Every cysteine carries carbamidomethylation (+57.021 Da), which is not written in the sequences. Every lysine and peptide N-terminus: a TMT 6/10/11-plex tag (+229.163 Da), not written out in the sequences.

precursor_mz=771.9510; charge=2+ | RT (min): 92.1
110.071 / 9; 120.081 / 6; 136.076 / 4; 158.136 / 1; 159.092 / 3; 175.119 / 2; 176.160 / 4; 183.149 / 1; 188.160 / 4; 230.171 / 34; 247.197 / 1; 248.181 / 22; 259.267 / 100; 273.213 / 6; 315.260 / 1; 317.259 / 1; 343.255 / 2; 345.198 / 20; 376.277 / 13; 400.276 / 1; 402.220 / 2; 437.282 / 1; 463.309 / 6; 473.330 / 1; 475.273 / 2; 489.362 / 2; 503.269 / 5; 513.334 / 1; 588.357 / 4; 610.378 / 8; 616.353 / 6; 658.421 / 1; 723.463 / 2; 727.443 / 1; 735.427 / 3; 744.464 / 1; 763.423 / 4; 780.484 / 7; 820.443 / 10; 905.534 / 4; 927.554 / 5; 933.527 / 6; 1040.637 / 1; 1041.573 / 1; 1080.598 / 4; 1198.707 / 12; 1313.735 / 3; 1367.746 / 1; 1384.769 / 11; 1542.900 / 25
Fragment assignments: {"y1": 376.277, "y2": 463.309, "y3": 610.378, "y4": 723.463, "y5": 780.484, "y6": 927.554, "y7": 1040.637, "y9": 1198.707, "b1": 345.198, "b2": 402.220, "b3": 503.269, "b4": 616.353, "b5": 763.423, "b6": 820.443, "b7": 933.527, "b8": 1080.598, "a3": 475.273, "a4": 588.357, "a5": 735.427, "a7": 905.534, "prec": 1542.900, "imm(F)": 120.081, "cleaved tag": 230.171}
Leading candidate: N[+0.9840]GTLFGIFSK
P(correct): 0.99
Modified residues: deamidation on N1 | Molecular formula: C67[13C]8H117N13[15N]2O19 | Theoretical neutral mass: 1541.8859 Da | Error: +1.0 ppm | Matched intensity: 50% | Cleavages seen: 9 of 9 | Taxon: Bacillus subtilis | Measured neutral mass: 1541.887 Da | Order not fixed by the main ion series: none

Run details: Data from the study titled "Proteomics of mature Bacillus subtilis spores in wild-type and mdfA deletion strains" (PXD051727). The sample material stems from Bacillus subtilis PY79. Sample conditions: strain: PY79; material: mature spores; extract: high pH reversed-phase peptide fraction; fraction: 7. Protease: trypsin. Instrument | Orbitrap Fusion.